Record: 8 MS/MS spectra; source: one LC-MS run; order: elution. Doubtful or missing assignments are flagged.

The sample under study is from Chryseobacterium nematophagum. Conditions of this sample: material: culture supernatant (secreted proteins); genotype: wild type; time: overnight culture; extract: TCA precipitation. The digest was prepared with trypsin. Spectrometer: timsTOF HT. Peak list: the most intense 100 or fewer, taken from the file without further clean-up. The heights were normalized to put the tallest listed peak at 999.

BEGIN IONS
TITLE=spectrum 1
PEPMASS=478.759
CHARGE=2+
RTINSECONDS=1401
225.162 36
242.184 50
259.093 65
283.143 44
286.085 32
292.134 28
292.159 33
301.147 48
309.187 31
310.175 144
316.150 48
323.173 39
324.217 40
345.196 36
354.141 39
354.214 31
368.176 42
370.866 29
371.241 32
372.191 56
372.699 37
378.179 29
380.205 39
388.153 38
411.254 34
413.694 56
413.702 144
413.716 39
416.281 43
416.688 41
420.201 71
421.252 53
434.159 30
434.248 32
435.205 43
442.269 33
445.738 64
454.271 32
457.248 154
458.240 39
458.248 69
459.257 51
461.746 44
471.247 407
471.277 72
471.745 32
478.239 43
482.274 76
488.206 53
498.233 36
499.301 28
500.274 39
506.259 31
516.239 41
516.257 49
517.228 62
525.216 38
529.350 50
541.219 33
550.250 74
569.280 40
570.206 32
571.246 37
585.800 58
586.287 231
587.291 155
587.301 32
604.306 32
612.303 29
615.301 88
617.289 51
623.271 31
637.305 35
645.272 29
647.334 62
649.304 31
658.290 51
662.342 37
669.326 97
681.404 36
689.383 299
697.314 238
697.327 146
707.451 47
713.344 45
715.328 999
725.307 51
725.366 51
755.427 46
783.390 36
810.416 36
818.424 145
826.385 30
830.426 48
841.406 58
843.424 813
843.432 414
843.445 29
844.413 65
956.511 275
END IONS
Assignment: LKEEFYK
Certainty: good, 85%
Monoisotopic mass: 955.5015 Da; Explained intensity: 42%
Fragment assignments:
mz,ion
225.162,b2-NH3+
242.184,b2+
310.175,y2+
413.702,y6-NH3++
457.248,y3+
458.248,y3+ isotope
500.274,b4+
586.287,y4+
587.291,y4+ isotope
647.334,b5+
697.314,y5-H2O+
715.328,y5+
810.416,b6+
826.385,y6-NH3+
843.424,y6+
956.511,prec+

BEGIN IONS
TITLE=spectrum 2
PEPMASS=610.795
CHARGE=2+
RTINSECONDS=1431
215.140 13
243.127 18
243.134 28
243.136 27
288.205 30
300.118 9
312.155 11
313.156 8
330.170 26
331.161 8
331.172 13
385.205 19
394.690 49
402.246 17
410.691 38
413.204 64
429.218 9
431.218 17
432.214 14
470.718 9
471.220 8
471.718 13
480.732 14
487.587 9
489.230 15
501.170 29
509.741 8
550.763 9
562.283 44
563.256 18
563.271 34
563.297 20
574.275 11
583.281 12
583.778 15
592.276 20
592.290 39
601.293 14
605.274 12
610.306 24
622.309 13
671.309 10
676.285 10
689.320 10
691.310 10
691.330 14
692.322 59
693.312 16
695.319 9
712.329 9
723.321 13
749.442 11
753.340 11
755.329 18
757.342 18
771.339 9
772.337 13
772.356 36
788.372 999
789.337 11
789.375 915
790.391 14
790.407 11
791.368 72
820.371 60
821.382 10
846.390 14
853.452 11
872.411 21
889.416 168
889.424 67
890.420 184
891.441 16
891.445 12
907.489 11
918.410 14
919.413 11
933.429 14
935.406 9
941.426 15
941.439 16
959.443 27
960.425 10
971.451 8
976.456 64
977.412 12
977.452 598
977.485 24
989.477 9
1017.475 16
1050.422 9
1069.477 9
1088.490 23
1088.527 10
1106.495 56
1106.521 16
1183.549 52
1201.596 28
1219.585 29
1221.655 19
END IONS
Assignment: no reliable match

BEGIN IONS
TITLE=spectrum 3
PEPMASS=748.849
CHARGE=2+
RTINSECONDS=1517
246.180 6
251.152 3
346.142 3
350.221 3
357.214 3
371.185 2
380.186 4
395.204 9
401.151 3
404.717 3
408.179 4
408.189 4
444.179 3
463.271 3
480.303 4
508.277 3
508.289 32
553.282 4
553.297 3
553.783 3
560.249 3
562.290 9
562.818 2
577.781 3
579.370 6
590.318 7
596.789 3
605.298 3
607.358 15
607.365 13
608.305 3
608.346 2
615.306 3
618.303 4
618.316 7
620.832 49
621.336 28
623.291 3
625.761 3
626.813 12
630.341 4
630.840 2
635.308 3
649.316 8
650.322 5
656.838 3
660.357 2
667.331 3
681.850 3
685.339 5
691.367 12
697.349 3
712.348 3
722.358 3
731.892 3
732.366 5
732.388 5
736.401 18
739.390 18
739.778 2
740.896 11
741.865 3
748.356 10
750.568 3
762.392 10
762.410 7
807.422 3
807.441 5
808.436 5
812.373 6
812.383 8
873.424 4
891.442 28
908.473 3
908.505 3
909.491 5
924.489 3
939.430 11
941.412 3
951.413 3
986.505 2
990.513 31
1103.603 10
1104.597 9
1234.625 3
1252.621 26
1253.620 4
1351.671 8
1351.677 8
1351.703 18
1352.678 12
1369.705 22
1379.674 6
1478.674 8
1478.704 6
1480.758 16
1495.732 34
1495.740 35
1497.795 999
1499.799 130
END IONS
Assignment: unidentified
Some peaks fit a peptide that may have been co-isolated: KEHLVEATNTEVK, charge 2, m/z 749.40; its peaks: y2+ 246.180, b3+ 395.204, b4+ 508.289, y5+ 590.318, b5+ 607.358, y6+ 691.367, b6+ 736.401, b7+ 807.441, y8+ 891.442, y9+ 990.513, b11+ 1252.621, b12+ 1351.677, y12+ 1369.705

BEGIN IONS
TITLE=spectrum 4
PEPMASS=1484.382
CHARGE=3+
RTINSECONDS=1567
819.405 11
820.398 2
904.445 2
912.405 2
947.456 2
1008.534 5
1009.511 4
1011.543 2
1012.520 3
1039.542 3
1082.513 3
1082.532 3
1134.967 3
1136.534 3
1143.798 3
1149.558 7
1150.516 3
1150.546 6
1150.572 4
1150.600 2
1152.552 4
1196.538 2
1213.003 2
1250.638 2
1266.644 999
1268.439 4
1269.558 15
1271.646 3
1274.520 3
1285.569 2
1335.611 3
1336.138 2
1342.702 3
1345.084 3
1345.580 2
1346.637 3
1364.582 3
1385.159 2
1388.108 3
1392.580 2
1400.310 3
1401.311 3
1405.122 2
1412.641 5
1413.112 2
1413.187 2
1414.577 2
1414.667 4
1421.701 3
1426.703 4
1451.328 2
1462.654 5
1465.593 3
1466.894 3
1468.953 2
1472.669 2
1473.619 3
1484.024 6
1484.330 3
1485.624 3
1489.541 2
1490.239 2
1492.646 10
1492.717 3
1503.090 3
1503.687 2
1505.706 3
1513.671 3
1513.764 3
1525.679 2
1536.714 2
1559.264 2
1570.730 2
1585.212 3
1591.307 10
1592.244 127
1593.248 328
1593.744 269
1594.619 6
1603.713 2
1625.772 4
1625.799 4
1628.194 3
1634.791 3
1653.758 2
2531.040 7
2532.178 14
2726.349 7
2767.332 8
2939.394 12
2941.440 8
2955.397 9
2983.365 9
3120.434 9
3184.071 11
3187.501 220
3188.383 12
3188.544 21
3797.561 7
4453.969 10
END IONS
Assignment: none found

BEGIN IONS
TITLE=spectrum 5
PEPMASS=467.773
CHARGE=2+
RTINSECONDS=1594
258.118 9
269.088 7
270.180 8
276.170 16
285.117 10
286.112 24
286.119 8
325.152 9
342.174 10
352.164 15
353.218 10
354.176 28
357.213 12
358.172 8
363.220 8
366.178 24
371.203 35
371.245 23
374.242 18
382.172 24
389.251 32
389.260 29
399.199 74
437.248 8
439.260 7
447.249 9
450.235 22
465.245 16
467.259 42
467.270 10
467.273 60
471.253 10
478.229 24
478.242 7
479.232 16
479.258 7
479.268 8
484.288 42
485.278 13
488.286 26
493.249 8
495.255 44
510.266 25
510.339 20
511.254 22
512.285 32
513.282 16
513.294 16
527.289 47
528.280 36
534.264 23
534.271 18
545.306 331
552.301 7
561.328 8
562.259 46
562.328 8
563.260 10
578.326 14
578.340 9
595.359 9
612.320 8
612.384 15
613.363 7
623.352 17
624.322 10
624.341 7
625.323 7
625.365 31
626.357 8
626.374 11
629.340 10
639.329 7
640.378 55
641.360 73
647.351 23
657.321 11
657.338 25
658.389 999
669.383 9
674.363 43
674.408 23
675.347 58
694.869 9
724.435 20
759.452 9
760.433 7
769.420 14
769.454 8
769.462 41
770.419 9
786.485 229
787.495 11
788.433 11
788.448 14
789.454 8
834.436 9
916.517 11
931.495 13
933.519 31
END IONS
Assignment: unassigned

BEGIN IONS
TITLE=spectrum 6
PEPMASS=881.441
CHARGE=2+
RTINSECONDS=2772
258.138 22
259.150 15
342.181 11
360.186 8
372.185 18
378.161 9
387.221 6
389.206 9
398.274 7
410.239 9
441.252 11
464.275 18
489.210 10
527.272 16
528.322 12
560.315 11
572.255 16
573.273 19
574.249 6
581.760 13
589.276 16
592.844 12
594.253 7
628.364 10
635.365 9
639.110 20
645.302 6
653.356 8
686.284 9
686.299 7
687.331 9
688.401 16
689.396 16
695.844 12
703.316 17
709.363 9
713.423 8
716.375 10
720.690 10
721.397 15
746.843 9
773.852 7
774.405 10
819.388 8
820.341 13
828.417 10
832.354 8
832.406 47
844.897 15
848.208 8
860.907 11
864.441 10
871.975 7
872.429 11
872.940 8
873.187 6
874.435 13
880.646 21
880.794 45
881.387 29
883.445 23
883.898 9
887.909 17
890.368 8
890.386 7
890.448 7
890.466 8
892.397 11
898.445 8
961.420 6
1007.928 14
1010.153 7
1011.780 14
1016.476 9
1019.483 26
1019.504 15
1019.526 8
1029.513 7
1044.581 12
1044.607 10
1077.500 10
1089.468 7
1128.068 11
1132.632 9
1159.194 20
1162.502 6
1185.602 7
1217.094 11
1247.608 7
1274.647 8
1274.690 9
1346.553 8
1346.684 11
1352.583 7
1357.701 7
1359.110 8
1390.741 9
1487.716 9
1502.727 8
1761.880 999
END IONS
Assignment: RSALC[Carbamidomethyl]DELESLVNQK
Certainty: tentative, 60%
Fragment assignments:
mz,ion
372.185,y3-NH3+
572.255,b10-H2O++
686.299,b6-NH3+
687.331,b12++
688.401,y6+
703.316,b6+
832.354,b7+
872.429,prec-H2O++
1487.716,b13+
1761.880,prec+

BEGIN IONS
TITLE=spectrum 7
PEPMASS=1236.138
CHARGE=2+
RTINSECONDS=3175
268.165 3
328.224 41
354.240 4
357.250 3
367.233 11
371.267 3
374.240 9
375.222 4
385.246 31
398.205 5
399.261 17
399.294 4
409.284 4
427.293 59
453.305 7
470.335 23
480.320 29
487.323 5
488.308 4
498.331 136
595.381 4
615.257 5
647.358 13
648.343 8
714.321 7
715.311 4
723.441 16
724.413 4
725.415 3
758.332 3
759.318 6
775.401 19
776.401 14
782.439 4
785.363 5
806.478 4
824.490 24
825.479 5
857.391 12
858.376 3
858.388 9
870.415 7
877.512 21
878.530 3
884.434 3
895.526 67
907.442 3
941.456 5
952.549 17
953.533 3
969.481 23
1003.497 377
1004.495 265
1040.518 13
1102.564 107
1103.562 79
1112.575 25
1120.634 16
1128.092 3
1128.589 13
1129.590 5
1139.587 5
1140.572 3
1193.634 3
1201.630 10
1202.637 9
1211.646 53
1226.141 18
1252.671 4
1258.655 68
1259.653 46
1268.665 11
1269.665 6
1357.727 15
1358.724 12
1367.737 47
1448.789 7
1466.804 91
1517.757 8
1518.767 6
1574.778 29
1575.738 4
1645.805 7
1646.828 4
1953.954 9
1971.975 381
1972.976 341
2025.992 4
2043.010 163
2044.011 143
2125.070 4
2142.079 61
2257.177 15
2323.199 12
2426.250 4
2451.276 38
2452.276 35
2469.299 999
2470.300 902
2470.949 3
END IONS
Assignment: unidentified
Some peaks fit a peptide that may have been co-isolated: TLIVAPQTAGC[Carbamidomethyl]VGVVPMQC[Carbamidomethyl]LQVK, charge 2, m/z 1235.14; its peaks: b3+ 328.224, y3+ 374.240, b4+ 427.293, y4+ 487.323, b5+ 498.331, b6+ 595.381, y5+ 647.358, b7+ 723.441, b8+ 824.490, b9+ 895.526, b10+ 952.549, b11+ 1112.575, b12+ 1211.646, b13+ 1268.665, y12+ 1357.727, b14+ 1367.737, b15+ 1466.804, y13+ 1517.757, y14+ 1574.778, y18+ 1971.975, y19+ 2043.010, y20+ 2142.079, b22+ 2323.199

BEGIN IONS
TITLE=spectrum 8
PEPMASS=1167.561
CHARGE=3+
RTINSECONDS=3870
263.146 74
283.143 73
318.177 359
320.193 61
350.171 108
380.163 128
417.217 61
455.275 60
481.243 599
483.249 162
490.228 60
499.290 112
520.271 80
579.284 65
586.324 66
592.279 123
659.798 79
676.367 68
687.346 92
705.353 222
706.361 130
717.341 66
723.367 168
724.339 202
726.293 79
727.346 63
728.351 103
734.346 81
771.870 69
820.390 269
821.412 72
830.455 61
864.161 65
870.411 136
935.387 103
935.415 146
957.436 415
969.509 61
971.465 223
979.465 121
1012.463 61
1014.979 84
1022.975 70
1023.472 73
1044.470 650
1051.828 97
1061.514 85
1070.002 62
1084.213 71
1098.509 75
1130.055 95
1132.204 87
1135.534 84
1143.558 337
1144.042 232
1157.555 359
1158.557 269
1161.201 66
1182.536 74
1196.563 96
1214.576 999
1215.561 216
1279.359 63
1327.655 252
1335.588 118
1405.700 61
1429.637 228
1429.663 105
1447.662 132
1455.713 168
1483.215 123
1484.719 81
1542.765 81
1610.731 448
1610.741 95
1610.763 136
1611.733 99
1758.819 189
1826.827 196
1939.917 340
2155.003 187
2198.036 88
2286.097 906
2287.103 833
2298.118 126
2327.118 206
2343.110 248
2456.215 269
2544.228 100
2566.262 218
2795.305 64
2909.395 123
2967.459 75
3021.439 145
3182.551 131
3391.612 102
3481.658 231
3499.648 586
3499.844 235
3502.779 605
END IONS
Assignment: no peptide assigned
Some peaks fit a peptide that may have been co-isolated: SYVGQGLDDPNSTIYFSISQLGLSSM[Oxidation]EIYGNK, charge 3, m/z 1167.22; its peaks: y3+ 318.177, b3+ 350.171, y4+ 481.243, b7+ 705.353, y6+ 723.367, b9+ 935.415, y8+ 957.436, y9+ 1044.470, y10+ 1157.555, y11+ 1214.576, y12+ 1327.655, b14+ 1447.662, y13+ 1455.713, b15+ 1610.731, b21+ 2286.097, b22+ 2343.110, y25+ 2795.305